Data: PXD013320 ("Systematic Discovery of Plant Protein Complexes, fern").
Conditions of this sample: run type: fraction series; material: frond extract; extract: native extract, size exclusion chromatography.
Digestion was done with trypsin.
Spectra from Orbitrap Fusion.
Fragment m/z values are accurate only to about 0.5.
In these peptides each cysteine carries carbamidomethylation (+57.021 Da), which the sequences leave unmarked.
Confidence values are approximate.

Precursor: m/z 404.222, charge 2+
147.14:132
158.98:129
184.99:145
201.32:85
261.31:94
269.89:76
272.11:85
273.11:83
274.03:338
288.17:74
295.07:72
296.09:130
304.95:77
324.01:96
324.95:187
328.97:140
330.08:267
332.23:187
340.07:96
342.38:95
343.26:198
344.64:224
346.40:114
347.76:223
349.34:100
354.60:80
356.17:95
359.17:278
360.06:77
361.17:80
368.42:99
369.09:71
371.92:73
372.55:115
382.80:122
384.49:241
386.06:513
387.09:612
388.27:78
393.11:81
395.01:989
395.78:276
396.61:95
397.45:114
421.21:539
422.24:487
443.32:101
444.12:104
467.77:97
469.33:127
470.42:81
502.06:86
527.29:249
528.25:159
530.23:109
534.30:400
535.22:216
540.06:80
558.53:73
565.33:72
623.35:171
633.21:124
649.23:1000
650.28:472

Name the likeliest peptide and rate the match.
1. ASDIFVR (98%)

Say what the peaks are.
421.21 -> y_3; 534.30 -> y_4; 649.23 -> y_5; 158.98 -> b_2; 387.09 -> b_4; 633.21 -> b_6; 369.09 -> b_4-H2O; 274.03 -> b_3 or y_2; 395.01 -> prec-H2O++; 388.27 -> b_4 isotope; 650.28 -> y_5 isotope

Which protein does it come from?
NADP-dependent glyceraldehyde-3-phosphate dehydrogenase (KP509_04G012500, A0A8T2UXD0), residues 19 to 25.

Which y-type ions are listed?
y3, y4 and y5.

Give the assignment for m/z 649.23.
m/z 649.23, ion y_5, the last 5 residues (DIFVR), charge 1+.

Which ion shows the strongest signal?
The peak at m/z 649.23 belongs to y_5, i.e. the last 5 residues (DIFVR), charge 1+.